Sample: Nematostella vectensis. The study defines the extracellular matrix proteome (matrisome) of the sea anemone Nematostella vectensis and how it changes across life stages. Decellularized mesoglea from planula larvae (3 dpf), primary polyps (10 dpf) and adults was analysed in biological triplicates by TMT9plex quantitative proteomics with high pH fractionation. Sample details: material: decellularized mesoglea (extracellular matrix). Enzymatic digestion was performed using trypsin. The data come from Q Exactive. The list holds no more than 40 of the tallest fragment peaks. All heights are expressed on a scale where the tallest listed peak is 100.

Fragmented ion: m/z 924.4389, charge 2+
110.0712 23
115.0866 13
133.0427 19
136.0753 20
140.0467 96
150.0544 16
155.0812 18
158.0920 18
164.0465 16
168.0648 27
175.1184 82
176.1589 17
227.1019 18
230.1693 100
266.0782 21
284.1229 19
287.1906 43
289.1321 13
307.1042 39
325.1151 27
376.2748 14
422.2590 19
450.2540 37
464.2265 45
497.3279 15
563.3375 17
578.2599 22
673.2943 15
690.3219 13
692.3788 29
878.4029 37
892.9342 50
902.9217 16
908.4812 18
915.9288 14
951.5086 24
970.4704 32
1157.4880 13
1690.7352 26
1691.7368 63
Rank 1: [+229.1629]-GYLEYDTSPEGTMR, probability 0.99
Modifications: a TMT 6/10/11-plex tag on the N-terminus; Formula: C77[13C]4H123N18[15N]O28S; Mass error: +1.2 ppm; Matched intensity: 47%; Cleavages seen: 8 of 13; Protein: Uncharacterized protein (NEMVEDRAFT_v1g241712, A7RZ68); Protein's organism: Nematostella vectensis; Observed mass: 1846.863 Da; Order not fixed by the main ion series: Y5-D6, T7-S8, P9-E10, G11-M13
Peak identities: whole tag 230.1693 | y1 175.1184 | y4 464.2265 | b1 287.1906 | y8 878.4029 | b2 450.2540 | b6 970.4704 | b4 692.3788 | immonium Y 136.0753 | a2 422.2590 | PEG internal 284.1229 | y1-17 158.0920 | b3 563.3375 | y6-17 673.2943 | precursor-17^2 915.9288 | y6 690.3219 | y2-17 289.1321